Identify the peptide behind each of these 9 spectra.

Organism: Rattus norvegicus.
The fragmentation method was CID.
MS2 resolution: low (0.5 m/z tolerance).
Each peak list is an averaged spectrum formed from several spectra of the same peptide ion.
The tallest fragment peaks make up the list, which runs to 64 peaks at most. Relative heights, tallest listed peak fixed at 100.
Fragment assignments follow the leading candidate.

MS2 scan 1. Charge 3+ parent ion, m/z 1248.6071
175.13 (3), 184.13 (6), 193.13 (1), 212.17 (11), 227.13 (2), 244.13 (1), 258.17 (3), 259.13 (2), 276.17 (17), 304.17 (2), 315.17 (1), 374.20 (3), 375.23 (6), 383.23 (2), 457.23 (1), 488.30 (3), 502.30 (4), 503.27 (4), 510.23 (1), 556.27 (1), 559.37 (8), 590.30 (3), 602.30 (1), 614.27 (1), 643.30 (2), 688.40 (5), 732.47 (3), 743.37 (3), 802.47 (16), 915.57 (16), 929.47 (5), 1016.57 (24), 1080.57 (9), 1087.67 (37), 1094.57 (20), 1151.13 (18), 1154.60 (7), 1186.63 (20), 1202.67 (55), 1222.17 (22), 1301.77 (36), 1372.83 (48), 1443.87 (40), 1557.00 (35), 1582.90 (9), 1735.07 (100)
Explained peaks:
| m/z | ion |
|---|---|
| 175.13 | y1 +R |
| 375.23 | y3 +AE |
| 488.30 | y4 +L |
| 559.37 | y5 +A |
| 688.40 | y6 +E |
| 802.47 | y7 +N |
| 915.57 | y8 +I |
| 1016.57 | y9 +T |
| 1087.67 | y10 +A |
| 1202.67 | y11 +D |
| 1301.77 | y12 +V |
| 1372.83 | y13 +A |
| 1443.87 | y14 +A |
| 1557.00 | y15 +L |
| 1735.07 | y34^2 |
| 276.17 | b2 +M[Oxidation]K |
| 502.30 | b4 +PE |
| 743.37 | b13^2 |
| 929.47 | b17^2 |
| 1094.57 | b21^2 |
| 1151.13 | b22^2 +L |
| 1186.63 | b23^2 +A |
| 1222.17 | b24^2 +A |
| 258.17 | b2-18 |
| 1080.57 | b32-18^3 or b32-17^3 |
Match: M[Oxidation]KPEFESAAEVLHGDAESSGVLAAVDATINEALAER
P(correct): 98%
Mods: oxidation on M1; Theoretical neutral mass: 3742.7996 Da

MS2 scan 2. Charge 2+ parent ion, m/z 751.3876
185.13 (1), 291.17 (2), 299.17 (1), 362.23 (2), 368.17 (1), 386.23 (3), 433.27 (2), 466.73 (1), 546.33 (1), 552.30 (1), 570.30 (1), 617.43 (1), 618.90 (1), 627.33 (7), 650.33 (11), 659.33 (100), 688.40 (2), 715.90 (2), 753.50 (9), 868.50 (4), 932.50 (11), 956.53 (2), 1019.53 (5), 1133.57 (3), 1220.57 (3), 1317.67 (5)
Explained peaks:
| m/z | ion |
|---|---|
| 291.17 | y3 +SGK |
| 362.23 | y4 +A |
| 433.27 | y5 +A |
| 546.33 | y6 +L |
| 617.43 | y7 +A |
| 932.50 | y10 +PM[Oxidation]A |
| 1019.53 | y11 +S |
| 1133.57 | y12 +N |
| 1220.57 | y13 +S |
| 1317.67 | y14 +P |
| 659.33 | y14^2 |
| 185.13 | b2 +AL |
| 570.30 | b6 |
| 956.53 | b10 |
| 552.30 | b6-18 |
| 650.33 | b7-17 |
| 868.50 | b9-17 |
Match: ALPSNSPM[Oxidation]AALAASGK
P(correct): 99%
Mods: oxidation on M8; Theoretical neutral mass: 1500.7606 Da

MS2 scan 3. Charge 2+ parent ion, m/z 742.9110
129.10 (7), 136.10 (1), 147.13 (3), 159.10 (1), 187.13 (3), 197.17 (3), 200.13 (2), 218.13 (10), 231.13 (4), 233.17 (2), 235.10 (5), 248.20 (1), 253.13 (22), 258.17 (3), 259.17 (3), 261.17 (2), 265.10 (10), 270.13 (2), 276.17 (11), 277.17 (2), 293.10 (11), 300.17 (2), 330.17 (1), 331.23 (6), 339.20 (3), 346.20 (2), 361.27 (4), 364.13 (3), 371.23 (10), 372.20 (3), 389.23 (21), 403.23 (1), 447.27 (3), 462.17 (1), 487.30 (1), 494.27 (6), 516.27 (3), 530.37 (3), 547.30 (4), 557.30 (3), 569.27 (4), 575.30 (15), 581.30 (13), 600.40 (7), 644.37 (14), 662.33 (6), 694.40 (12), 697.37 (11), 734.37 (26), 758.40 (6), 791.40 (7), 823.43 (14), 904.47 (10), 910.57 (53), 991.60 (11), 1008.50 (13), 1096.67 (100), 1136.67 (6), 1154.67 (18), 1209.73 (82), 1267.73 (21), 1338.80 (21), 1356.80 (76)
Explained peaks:
| m/z | ion |
|---|---|
| 147.13 | y1 +K |
| 218.13 | y2 +A |
| 331.23 | y3 +L |
| 494.27 | y4 +Y |
| 581.30 | y5 +S |
| 694.40 | y6 +I |
| 823.43 | y7 +E |
| 910.57 | y8 +S |
| 1096.67 | y9 +W |
| 1209.73 | y10 +I |
| 1356.80 | y11 +F |
| 276.17 | b2 +KF |
| 389.23 | b3 +I |
| 575.30 | b4 +W |
| 662.33 | b5 +S |
| 791.40 | b6 +E |
| 904.47 | b7 +I |
| 991.60 | b8 +S |
| 1154.67 | b9 +Y |
| 1267.73 | b10 +L |
| 1338.80 | b11 +A |
| 129.10 | y1-18 |
| 200.13 | y2-18 |
| 258.17 | b2-18 |
| 259.17 | b2-17 |
| 371.23 | b3-18 |
| 557.30 | b4-18 |
| 644.37 | b5-18 |
| 1136.67 | b9-18 |
| 248.20 | a2 |
| 361.27 | a3 |
| 547.30 | a4 |
| 136.10 | imm(Y) |
| 159.10 | imm(W) |
Match: KFIWSEISYLAK
P(correct): 99%
Mods: none; Theoretical neutral mass: 1483.8075 Da

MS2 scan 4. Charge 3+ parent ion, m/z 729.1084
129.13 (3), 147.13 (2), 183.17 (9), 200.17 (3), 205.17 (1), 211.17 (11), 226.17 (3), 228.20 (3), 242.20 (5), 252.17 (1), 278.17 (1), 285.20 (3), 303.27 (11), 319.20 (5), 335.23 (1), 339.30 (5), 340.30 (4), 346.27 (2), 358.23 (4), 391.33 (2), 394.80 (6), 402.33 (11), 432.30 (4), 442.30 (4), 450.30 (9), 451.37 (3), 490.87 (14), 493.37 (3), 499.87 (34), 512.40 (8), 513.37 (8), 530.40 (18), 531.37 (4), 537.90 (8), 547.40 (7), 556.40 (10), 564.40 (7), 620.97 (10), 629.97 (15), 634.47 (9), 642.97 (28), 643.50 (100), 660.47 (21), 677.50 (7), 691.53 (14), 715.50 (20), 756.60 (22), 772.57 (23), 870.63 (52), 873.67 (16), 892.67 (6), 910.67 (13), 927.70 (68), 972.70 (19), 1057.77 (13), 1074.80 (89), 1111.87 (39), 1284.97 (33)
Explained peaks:
| m/z | ion |
|---|---|
| 147.13 | y1 +K |
| 303.27 | y3 +GV |
| 402.33 | y4 +V |
| 530.40 | y5 +Q |
| 643.50 | y6 +L |
| 756.60 | y7 +I |
| 870.63 | y8 +N |
| 927.70 | y9 +G |
| 1074.80 | y10 +F |
| 537.90 | y10^2 |
| 1284.97 | y12 +PI |
| 642.97 | y12^2 |
| 972.70 | y19^2 |
| 242.20 | b2 +KL |
| 339.30 | b3 +P |
| 493.37 | b5 +PG |
| 691.53 | b7 +PT |
| 346.27 | b7^2 |
| 394.80 | b8^2 +P |
| 499.87 | b10^2 +LP |
| 1111.87 | b11 +I |
| 556.40 | b11^2 |
| 629.97 | b12^2 +F |
| 715.50 | b14^2 +GN |
| 892.67 | b17^2 +ILQ |
| 129.13 | y1-18 |
| 228.20 | y2-18 |
| 285.20 | y3-18 |
| 512.40 | y5-18 |
| 513.37 | y5-17 |
| 910.67 | y9-17 |
| 1057.77 | y10-17 |
| 490.87 | b10-18^2 |
| 547.40 | b11-18^2 |
| 620.97 | b12-18^2 |
| 873.67 | a9 |
| 531.37 | y5 M+1 |
Match: KLPPGPTPLPIFGNILQVGVK
P(correct): 99%
Mods: none; Theoretical neutral mass: 2184.3034 Da

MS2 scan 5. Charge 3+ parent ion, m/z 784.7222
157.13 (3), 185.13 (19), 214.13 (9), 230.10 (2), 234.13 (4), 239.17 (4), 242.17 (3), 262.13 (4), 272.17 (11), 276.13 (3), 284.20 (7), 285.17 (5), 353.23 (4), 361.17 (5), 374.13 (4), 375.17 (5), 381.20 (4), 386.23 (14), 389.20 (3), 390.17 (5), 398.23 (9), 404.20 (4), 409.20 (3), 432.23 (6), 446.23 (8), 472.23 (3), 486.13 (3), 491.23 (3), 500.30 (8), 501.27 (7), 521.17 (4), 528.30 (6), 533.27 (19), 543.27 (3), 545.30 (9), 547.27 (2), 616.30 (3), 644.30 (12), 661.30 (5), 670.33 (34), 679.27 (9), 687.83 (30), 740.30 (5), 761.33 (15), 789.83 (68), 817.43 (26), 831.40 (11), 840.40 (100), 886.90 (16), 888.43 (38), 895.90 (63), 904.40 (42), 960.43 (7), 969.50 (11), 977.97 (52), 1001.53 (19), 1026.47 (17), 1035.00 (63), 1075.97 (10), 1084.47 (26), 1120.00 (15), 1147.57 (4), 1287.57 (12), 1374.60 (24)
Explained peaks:
| m/z | ion |
|---|---|
| 272.17 | y2 +PR |
| 386.23 | y3 +N |
| 533.27 | y4 +F |
| 670.33 | y5 +H |
| 817.43 | y6 +F |
| 409.20 | y6^2 |
| 888.43 | y7 +A |
| 1001.53 | y8 +I |
| 616.30 | y10^2 +ND |
| 1287.57 | y11 +G |
| 644.30 | y11^2 |
| 1374.60 | y12 +S |
| 687.83 | y12^2 |
| 761.33 | y13^2 +F |
| 789.83 | y14^2 +G |
| 840.40 | y15^2 +T |
| 904.40 | y16^2 +Q |
| 977.97 | y17^2 +F |
| 1035.00 | y18^2 +N |
| 1084.47 | y19^2 +V |
| 1120.00 | y20^2 +A |
| 185.13 | b2 +IA |
| 284.20 | b3 +V |
| 398.23 | b4 +N |
| 545.30 | b5 +F |
| 831.40 | b8 +QTG |
| 381.20 | b4-17 |
| 528.30 | b5-17 |
| 960.43 | b9-18 |
| 679.27 | y12-17^2 or y12-18^2 |
| 895.90 | y16-18^2 or y16-17^2 |
| 1026.47 | y18-17^2 or y18-18^2 |
| 1075.97 | y19-17^2 or y19-18^2 |
Match: IAVNFQTGFSGNDIAFHFNPR
P(correct): 99%
Mods: none; Theoretical neutral mass: 2351.1447 Da

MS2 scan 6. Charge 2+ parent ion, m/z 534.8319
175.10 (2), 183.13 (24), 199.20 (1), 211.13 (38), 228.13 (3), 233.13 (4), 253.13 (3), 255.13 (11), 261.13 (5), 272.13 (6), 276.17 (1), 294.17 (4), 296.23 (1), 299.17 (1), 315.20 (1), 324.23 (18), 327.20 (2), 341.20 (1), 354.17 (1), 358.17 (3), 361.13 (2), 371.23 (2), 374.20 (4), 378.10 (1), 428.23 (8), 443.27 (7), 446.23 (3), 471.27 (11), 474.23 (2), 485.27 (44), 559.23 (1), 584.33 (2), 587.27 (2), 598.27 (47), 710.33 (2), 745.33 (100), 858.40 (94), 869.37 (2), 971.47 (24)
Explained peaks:
| m/z | ion |
|---|---|
| 175.10 | y1 +R |
| 272.13 | y2 +P |
| 371.23 | y3 +V |
| 428.23 | y4 +G |
| 485.27 | y5 +G |
| 598.27 | y6 +I |
| 745.33 | y7 +F |
| 858.40 | y8 +I |
| 971.47 | y9 +L |
| 211.13 | b2 +PL |
| 324.23 | b3 +I |
| 471.27 | b4 +F |
| 584.33 | b5 +I |
| 255.13 | y2-17 |
| 183.13 | a2 |
| 296.23 | a3 |
| 443.27 | a4 |
Match: PLIFIGGVPR
P(correct): 99%
Mods: none; Theoretical neutral mass: 1067.6492 Da

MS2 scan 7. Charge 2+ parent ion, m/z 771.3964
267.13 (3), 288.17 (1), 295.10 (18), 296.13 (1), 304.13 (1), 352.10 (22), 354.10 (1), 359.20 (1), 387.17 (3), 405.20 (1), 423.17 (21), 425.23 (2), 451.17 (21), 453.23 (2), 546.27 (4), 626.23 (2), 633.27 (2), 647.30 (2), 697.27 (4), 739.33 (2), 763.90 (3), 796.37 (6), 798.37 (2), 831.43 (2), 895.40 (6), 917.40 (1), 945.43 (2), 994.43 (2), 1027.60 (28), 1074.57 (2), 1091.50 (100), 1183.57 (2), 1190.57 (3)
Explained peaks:
| m/z | ion |
|---|---|
| 626.23 | y5 |
| 697.27 | y6 +A |
| 796.37 | y7 +V |
| 895.40 | y8 +V |
| 1091.50 | y10 +PV |
| 546.27 | y10^2 |
| 1190.57 | y11 +V |
| 295.10 | b2 +M[Oxidation]F |
| 352.10 | b3 +G |
| 451.17 | b4 +V |
| 647.30 | b6 +PV |
| 267.13 | a2 |
| 423.17 | a4 |
Match: M[Oxidation]FGVPVVVAM[Oxidation]NAFK
P(correct): 99%
Mods: oxidation on M1 and oxidation on M10; Theoretical neutral mass: 1540.7782 Da

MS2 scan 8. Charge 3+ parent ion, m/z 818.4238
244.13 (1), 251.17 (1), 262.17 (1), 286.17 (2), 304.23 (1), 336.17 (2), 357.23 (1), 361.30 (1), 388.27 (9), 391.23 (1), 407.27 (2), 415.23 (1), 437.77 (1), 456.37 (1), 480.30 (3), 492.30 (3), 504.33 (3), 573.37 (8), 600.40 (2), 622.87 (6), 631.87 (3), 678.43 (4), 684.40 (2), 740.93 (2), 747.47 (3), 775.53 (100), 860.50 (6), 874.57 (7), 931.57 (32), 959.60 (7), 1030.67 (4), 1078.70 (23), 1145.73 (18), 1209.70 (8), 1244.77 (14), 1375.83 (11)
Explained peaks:
| m/z | ion |
|---|---|
| 361.30 | y3 +VSR |
| 492.30 | y4 +M |
| 678.43 | y6 +SV |
| 775.53 | y7 +P |
| 388.27 | y7^2 |
| 874.57 | y8 +V |
| 931.57 | y9 +G |
| 1078.70 | y10 +F |
| 1209.70 | y11 +M |
| 504.33 | b4 |
| 747.47 | b6 +QD |
| 860.50 | b7 +L |
| 959.60 | b8 +V |
| 480.30 | b8^2 |
| 1030.67 | b9 +A |
| 1145.73 | b10 +D |
| 1244.77 | b11 +V |
| 622.87 | b11^2 |
| 1375.83 | b12 +M |
| 573.37 | y5-18 or b10^2 |
Match: KDLFQDLVADVMFGVPSVMVSR
P(correct): 99%
Mods: none; Theoretical neutral mass: 2452.2494 Da

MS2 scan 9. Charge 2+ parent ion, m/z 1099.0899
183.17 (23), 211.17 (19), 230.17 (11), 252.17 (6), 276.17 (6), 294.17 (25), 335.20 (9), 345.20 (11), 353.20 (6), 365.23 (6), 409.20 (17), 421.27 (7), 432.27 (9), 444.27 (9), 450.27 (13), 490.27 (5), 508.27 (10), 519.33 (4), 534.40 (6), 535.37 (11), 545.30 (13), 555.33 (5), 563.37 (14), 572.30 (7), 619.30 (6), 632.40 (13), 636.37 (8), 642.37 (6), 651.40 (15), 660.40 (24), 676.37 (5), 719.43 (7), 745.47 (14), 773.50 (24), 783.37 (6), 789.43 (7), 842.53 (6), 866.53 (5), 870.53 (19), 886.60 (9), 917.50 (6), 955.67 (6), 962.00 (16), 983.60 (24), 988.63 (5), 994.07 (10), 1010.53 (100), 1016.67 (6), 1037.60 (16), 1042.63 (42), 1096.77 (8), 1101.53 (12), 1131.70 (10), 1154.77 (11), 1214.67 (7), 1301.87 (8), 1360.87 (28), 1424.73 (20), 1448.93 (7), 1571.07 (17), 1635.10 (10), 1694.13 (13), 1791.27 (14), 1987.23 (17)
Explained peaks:
| m/z | ion |
|---|---|
| 294.17 | y2 +M[Oxidation]K |
| 409.20 | y3 +D |
| 508.27 | y4 +V |
| 636.37 | y5 +Q |
| 783.37 | y6 +F |
| 1101.53 | y9 +GNF |
| 1214.67 | y10 +I |
| 1424.73 | y12 +PI |
| 1987.23 | y18 |
| 994.07 | y18^2 |
| 1042.63 | y19^2 +P |
| 211.17 | b2 +LP |
| 365.23 | b4 +PG |
| 563.37 | b6 +PT |
| 660.40 | b7 +P |
| 773.50 | b8 +L |
| 870.53 | b9 +P |
| 983.60 | b10 +I |
| 1096.77 | b11 +I |
| 276.17 | y2-18 |
| 490.27 | y4-18 |
| 619.30 | y5-17 |
| 444.27 | b5-18 |
| 545.30 | b6-18 |
| 642.37 | b7-18 |
| 183.17 | a2 |
| 535.37 | a6 |
| 632.40 | a7 |
| 745.47 | a8 |
| 842.53 | a9 |
| 955.67 | a10 |
Match: LPPGPTPLPIIGNFFQVDM[Oxidation]K
P(correct): 99%
Mods: oxidation on M19; Theoretical neutral mass: 2196.1653 Da